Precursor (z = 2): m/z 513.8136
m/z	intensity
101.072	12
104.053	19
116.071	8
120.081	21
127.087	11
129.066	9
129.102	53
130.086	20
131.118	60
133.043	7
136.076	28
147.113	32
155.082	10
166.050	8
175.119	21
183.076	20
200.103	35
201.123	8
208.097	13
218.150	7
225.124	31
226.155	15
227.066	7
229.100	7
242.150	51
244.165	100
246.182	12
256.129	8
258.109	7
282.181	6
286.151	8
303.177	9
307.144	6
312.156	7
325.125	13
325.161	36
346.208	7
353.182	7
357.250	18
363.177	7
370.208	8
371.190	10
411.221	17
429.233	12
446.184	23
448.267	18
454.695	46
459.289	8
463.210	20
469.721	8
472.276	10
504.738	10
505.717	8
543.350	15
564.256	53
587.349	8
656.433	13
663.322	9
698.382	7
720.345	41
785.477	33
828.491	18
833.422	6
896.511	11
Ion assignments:
y1 +K: 147.113
y2 +P: 244.165
y3 +L: 357.250
y5 +SV: 543.350
y6 +L: 656.433
y7 +E: 785.477
b2 +LQ: 242.150
b3 +E: 371.190
y1-H2O: 129.102
y1-NH3: 130.086
y2-H2O: 226.155
y8-NH3: 896.511
y8-H2O^2: 448.267
b2-NH3: 225.124
b3-H2O: 353.182
ELSV internal: 429.233
immonium Q: 101.072
Call: LQELSVLPK
Confidence in the match: 99%
Mods: none
Elemental formula: C47H83N11O14
Monoisotopic mass: 1025.6121 Da
Error: +0.5 ppm
Intensity explained: 38%
Measured neutral mass: 1025.613 Da
Order taken from the database: L1-Q2, S5-V6
Another precursor seems to contribute: GPTSMTMLGVTC[Carbamidomethyl]QR, 3+, precursor 513.58. Ions: b2 155.082, y1 175.119, b3 256.129, y2 303.177, y3 463.210, y4 564.256, y5 663.322, y6 720.345

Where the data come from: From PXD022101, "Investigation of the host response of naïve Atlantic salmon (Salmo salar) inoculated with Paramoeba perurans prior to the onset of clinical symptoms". Sampled organism(s): Salmo salar. Sample conditions: material: blood serum. The proteins were cleaved with trypsin. Recorded with HCD fragmentation (instrument: Q Exactive).